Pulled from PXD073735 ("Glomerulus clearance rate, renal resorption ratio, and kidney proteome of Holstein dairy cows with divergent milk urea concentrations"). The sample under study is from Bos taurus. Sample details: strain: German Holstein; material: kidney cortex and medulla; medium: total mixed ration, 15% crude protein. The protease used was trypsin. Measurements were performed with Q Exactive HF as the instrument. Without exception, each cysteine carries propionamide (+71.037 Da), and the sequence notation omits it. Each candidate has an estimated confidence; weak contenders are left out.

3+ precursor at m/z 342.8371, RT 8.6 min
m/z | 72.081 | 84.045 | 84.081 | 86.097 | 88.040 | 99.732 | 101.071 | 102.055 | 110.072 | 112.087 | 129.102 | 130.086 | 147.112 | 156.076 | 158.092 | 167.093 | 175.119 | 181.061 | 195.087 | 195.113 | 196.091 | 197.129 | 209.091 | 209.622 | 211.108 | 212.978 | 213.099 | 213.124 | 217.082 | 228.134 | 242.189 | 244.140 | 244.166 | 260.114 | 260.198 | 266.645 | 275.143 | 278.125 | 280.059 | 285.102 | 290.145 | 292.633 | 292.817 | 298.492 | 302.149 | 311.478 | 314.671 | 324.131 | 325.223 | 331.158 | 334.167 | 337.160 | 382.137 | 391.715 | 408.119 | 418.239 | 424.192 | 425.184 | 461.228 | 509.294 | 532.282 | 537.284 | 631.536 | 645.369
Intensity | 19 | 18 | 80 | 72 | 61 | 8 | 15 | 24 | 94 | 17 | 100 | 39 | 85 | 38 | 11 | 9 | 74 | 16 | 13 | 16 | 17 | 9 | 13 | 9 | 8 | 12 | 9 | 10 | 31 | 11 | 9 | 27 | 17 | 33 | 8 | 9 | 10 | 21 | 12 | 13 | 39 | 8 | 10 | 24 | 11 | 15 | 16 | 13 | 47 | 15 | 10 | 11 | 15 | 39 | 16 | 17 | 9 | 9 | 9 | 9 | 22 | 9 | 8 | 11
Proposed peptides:
- DEHLNKDR: very strong, 99%
Mods: none
Formula: C41H67N15O16
Precursor mass error: +0.4 ppm
Matched intensity: 45%
Backbone bonds with an ion: 6 of 7
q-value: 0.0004
Protein's organism: Bos taurus
Precursor neutral mass: 1025.489 Da
Peak assignments: immonium E-H2O (84.045) | immonium K-NH3 (84.081) | immonium L/I (86.097) | a1 (88.040) | immonium E (102.055) | immonium H (110.072) | immonium R-NH3 (112.087) | y1-NH3 (158.092) | y1 (175.119) | y3^2 (209.622) | a2 (217.082) | y4^2 (266.645) | y2 (290.145) | y5-NH3^2 (314.671) | precursor-NH3^3 (337.160) | b3 (382.137) | y6^2 (391.715) | y3 (418.239) | y4 (532.282) | y5 (645.369)